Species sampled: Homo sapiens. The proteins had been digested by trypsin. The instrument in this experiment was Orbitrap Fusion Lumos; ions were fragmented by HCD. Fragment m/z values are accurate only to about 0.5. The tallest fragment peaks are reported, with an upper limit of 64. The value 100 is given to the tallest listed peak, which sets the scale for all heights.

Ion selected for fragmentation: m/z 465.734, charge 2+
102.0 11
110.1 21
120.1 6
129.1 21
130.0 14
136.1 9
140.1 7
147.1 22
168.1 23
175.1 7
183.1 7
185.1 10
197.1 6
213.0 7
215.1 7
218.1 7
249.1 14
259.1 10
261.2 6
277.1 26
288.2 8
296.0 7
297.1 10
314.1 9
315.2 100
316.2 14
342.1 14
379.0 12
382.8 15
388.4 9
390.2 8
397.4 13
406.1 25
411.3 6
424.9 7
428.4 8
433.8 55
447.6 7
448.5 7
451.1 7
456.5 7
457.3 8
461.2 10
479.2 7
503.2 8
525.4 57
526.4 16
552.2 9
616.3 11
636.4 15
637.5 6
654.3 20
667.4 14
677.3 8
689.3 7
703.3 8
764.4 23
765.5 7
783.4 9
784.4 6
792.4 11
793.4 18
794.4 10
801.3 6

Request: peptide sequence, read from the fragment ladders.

The precursor m/z of 465.734 at charge 2+ translates to a neutral mass of 929.453 Da.

In the y series, reading runs from the C-terminus and begins at water plus a proton (19.018):
y1 147.1: +128.1 = K/Q
y2 218.1: +71.0 = A
y3 315.2: +97.1 = P
y4 428.4: +113.2 = L/I
y5 525.4: +97.0 = P
y6 654.3: +128.9 = E
y7 783.4: +129.1 = E
Last y ion to whole peptide (MH+): 147.1 = perhaps F, or M(+15.99)

b ladder, starting at 1.007 for a proton, read from the N-terminus:
b2 277.1: +276.1 = a gap that may be E + F, or E + M(+15.99), or L/I + Y (this step gives no order)
b3 406.1: +129.0 = E
b4 503.2: +97.1 = P
b5 616.3: +113.1 = L/I
b7 784.4: +168.1 = a gap that may be A + P (this step gives no order)
Last b -> MH+ - H2O (whole peptide): 128.1 = K/Q

Sequence with mass gaps: [gap 147.1]EEPLPA(K/Q). Leu and Ile weigh the same, so both are written L.

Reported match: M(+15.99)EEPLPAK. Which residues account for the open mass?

M(+15.99) accounts for the 147.1 gap (calc. 147.035).
The peptide's calculated mass is 929.453 Da.

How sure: confident
Assignments:
y3 315.2
y5 525.4
b2 277.1
b3 406.1
y1 147.1
y1-H2O 129.1
y6 654.3
y5 13C 526.4
y6-H2O 636.4
a2 249.1
b5 616.3
y3-H2O 297.1
b2-H2O 259.1
y7 783.4
y4 428.4
b4 503.2
y2 218.1
y4-NH3 411.3
a1 120.1
b7 784.4
y6-H2O 13C 637.5